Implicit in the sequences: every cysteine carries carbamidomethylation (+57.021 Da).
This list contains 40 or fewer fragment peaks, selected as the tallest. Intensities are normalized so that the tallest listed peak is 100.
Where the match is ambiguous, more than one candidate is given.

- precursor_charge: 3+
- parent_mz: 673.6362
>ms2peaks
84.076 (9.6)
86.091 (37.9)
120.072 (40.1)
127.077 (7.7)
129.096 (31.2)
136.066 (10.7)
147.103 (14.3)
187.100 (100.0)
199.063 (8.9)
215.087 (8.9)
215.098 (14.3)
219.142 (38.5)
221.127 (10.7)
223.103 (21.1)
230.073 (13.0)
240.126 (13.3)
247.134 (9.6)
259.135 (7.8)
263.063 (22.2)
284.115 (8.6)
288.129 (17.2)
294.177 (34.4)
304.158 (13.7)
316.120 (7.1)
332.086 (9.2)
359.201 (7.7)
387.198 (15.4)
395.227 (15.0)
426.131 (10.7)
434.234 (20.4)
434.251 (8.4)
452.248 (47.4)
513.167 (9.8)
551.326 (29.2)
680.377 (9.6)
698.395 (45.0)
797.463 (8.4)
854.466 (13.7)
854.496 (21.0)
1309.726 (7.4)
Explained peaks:
  294.18 y2
  395.23 y3
  452.25 y4
  551.33 y5
  698.40 y6
  797.46 y7
  854.47 y8
  434.23 y4-H2O
  680.38 y6-H2O
  426.13 YM(ox)D internal
  513.17 SYM(ox)D internal
Ranked matches:
- DVSYM(ox)DS(ph)TGLGVFVGTFK	less likely
- DVS(ph)YM(ox)DSTGLGVFVGTFK	less likely
- DVSYM(ox)DST(ph)GLGVFVGTFK	less likely
- DVSY(ph)M(ox)DSTGLGVFVGTFK	less likely
From protein: Anti-sigma-B factor antagonist (rsbV, P17903)

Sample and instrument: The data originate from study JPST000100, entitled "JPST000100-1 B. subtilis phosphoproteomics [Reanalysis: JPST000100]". The sample derives from Bacillus subtilis. Digestion protease: trypsin. Acquisition instrument: TripleTOF 5600.